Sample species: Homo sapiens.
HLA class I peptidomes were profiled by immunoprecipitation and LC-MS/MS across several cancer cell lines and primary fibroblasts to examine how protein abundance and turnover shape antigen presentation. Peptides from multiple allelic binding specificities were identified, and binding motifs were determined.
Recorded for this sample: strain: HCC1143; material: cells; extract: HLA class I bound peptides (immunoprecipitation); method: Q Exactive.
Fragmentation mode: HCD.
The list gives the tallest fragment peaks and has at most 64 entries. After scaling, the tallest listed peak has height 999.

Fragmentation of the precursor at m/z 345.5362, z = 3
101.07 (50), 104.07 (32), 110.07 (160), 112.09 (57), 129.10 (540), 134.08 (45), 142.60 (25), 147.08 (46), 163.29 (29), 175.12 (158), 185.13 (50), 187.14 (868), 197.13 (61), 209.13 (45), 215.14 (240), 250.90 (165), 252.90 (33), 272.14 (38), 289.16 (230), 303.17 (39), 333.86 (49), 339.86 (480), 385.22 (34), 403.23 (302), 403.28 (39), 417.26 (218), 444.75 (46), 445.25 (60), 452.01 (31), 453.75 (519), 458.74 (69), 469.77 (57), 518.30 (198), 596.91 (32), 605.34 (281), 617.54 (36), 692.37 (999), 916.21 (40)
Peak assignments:
y1 +R 175.12
y2 +N 289.16
y3 +K 417.26
y3 2+ 209.13
y4 +T 518.30
y5 +S 605.34
y5 2+ 303.17
y6 +S 692.37
y7 2+ +L 403.23
y8 2+ +T 453.75
y2-NH3 272.14
y8-H2O 2+ 444.75
precursor-NH3 3+ 339.86
internal-TL-CO 187.14
internal-TL-H2O 197.13
internal-TL 215.14
imm. R-NH3 112.09
Peptide call: KTLSSTKNR
Certainty: 0.99
Also possible: nothing close
Modifications: none
Formula: C42H79N15O15
Calculated mass: 1033.5880 Da
Mass error: -1.2 ppm
Source protein: Mediator of RNA polymerase II transcription subunit 24 (MED24, O75448)
Position in protein: 167-175
Measured neutral mass: 1033.587 Da
Residues the ladder does not order: none